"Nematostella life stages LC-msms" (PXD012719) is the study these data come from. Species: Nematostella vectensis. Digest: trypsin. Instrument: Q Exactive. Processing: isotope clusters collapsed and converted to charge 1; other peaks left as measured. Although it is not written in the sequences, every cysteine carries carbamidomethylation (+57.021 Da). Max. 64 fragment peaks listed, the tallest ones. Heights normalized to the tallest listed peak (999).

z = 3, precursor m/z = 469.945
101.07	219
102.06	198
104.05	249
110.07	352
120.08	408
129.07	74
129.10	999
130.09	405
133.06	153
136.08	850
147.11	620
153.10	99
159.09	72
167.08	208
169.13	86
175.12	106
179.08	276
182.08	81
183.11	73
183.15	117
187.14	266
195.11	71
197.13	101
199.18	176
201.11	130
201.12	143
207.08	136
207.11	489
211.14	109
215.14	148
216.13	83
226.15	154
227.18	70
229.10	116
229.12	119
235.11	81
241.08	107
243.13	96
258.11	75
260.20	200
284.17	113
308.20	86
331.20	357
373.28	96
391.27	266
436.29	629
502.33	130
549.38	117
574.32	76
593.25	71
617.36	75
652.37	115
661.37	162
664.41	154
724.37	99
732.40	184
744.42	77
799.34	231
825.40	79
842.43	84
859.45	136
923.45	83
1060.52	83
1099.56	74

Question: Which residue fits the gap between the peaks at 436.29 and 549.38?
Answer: It works out to 113.09, which fits leucine or isoleucine (L/I) (residue mass 113.08).

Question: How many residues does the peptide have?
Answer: 12 amino acid residues.

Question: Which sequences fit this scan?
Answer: {"KPPLLDNQELIK": 0.99}

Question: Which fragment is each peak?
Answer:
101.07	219 imm(Q)
102.06	198 imm(E)
104.05	249 none
110.07	352 none
120.08	408 none
129.07	74 none
129.10	999 y1-H2O
130.09	405 y1-NH3
133.06	153 none
136.08	850 none
147.11	620 y1
153.10	99 b3-H2O++
159.09	72 none
167.08	208 none
169.13	86 none
175.12	106 none
179.08	276 none
182.08	81 none
183.11	73 none
183.15	117 none
187.14	266 y3++
195.11	71 none
197.13	101 none
199.18	176 none
201.11	130 none
201.12	143 none
207.08	136 none
207.11	489 none
211.14	109 none
215.14	148 none
216.13	83 none
226.15	154 b2
227.18	70 none
229.10	116 none
229.12	119 none
235.11	81 none
241.08	107 none
243.13	96 none
258.11	75 none
260.20	200 y2
284.17	113 none
308.20	86 internal PPL
331.20	357 none
373.28	96 y3
391.27	266 none
436.29	629 b4
502.33	130 y4
549.38	117 b5
574.32	76 none
593.25	71 none
617.36	75 none
652.37	115 none
661.37	162 none
664.41	154 b6
724.37	99 none
732.40	184 none
744.42	77 y6
799.34	231 none
825.40	79 none
842.43	84 y7-NH3
859.45	136 y7
923.45	83 none
1060.52	83 none
1099.56	74 none

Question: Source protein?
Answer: Poly [ADP-ribose] polymerase (NEMVEDRAFT_v1g88355, A7RNW1), residues 702 to 713.

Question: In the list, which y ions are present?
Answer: y1, y2, y3, y4, y6 and y7.